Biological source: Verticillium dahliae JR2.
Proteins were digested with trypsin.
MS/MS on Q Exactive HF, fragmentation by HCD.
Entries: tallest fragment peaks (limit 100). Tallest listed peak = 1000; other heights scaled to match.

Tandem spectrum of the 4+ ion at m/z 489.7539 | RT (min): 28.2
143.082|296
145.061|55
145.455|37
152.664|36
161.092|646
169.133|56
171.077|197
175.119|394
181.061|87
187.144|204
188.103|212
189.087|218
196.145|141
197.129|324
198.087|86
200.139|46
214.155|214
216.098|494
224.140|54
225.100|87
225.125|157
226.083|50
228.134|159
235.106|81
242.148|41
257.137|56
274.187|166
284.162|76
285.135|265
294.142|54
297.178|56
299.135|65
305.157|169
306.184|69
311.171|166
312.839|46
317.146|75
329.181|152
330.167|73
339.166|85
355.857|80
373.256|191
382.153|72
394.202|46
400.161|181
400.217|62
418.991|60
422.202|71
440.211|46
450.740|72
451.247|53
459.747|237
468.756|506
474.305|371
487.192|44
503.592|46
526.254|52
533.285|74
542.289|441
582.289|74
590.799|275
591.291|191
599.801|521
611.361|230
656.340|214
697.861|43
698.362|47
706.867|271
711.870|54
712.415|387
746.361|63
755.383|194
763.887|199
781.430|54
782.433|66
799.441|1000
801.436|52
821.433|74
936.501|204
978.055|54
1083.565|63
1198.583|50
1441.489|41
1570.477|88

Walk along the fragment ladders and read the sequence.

With a charge of 4+, the precursor at m/z 489.7539 amounts to 1954.986 Da as a neutral molecule.

Starting from water plus a proton (19.018), the y series reads from the C-terminus:
y1 175.119: +156.101 = R
y2 274.187: +99.068 = V
y3 373.256: +99.069 = V
y4 474.305: +101.049 = T
y5 611.361: +137.056 = H
y6 712.415: +101.054 = T
y7 799.441: +87.026 = S
y8 936.501: +137.060 = H
y9 1083.565: +147.064 = F
y10 1198.583: +115.018 = D
Subtract the last y ion from the whole peptide (MH+): 757.41 = a gap, not read here

b ions read from the N-terminal end; the starting point is a proton (1.007):
b2 189.087: +188.080 = possibly G + M, or S + T (order not shown)
b3 317.146: +128.059 = Q

b 317.146 plus y 1198.583 differs from the neutral mass plus two protons by 441.27 = a gap, not read here

Combined: [gap 188.080]Q[gap 441.27]DFHSTHTVVR. These steps give only the mass of each gap.

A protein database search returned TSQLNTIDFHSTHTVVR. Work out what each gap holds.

188.080: TS, 188.080 by calculation
441.27: LNTI, 441.259 by calculation
Whole peptide: calculated 1954.986 Da, measured 1954.986.

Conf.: 99%
Annotated peaks: [(161.092, "a2"), (171.077, "b2-H2O"), (175.119, "y1"), (188.103, "int. SQ-CO"), (189.087, "b2"), (198.087, "int. SQ-H2O"), (200.139, "int. LN-CO"), (214.155, "int. QL-CO"), (216.098, "int. SQ"), (225.100, "int. HS"), (228.134, "int. LN"), (242.148, "int. QL"), (274.187, "y2"), (285.135, "int. FH"), (297.178, "y5-H2O²⁺"), (299.135, "b3-H2O"), (306.184, "y5²⁺"), (311.171, "int. SQL-H2O"), (312.839, "y8³⁺"), (317.146, "b3"), (329.181, "int. SQL"), (330.167, "int. TID"), (373.256, "y3"), (400.161, "int. DFH"), (459.747, "y8-H2O²⁺"), (468.756, "y8²⁺"), (474.305, "y4"), (487.192, "int. DFHS"), (526.254, "b5-H2O"), (533.285, "y9-H2O²⁺"), (542.289, "y9²⁺"), (590.799, "y10-H2O²⁺"), (591.291, "y10-NH3²⁺"), (599.801, "y10²⁺"), (611.361, "y5"), (656.340, "y11²⁺"), (697.861, "y12-H2O²⁺"), (698.362, "y12-NH3²⁺"), (706.867, "y12²⁺"), (712.415, "y6"), (755.383, "y13-NH3²⁺"), (763.887, "y13²⁺"), (781.430, "y7-H2O"), (799.441, "y7"), (936.501, "y8"), (1083.565, "y9"), (1198.583, "y10")]